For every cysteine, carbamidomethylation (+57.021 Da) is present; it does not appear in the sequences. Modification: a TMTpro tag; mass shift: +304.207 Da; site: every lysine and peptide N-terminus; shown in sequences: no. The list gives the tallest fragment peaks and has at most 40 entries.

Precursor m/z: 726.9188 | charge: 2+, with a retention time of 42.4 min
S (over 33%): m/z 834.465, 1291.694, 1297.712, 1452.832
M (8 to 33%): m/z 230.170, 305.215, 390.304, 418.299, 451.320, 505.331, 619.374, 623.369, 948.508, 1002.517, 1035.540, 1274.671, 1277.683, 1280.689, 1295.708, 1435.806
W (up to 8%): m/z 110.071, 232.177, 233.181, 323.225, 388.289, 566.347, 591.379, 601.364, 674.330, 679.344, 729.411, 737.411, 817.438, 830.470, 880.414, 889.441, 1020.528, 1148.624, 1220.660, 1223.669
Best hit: ISNPNGDK
Estimated probability: 0.99
Elemental formula: C50[13C]14H107N13[15N]4O20; Explained intensity: 60%; Cleavages seen: 7 of 7; Precursor neutral mass: 1451.823 Da
Peak assignments:
cleaved tag: 305.22
a(1): 390.30
b(1): 418.30
y(1): 451.32
b(2): 505.33
y(2): 566.35
a(3): 591.38
b(3)-H2O: 601.36
b(3): 619.37
y(3): 623.37
y(4): 737.41
y(5)-NH3: 817.44
b(5): 830.47
y(5): 834.47
y(6): 948.51
b(7): 1002.52
y(7): 1035.54
precursor: 1452.83

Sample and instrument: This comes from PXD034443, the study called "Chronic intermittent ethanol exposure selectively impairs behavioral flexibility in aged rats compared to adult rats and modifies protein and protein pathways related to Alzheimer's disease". Source species: Rattus norvegicus. Sample conditions: material: hippocampus; time: young adult (8 weeks old at start); tmt mix: ethanol gavage and water gavage rats; fraction: 4. The digest was prepared with trypsin. Spectra were acquired on Q Exactive HF.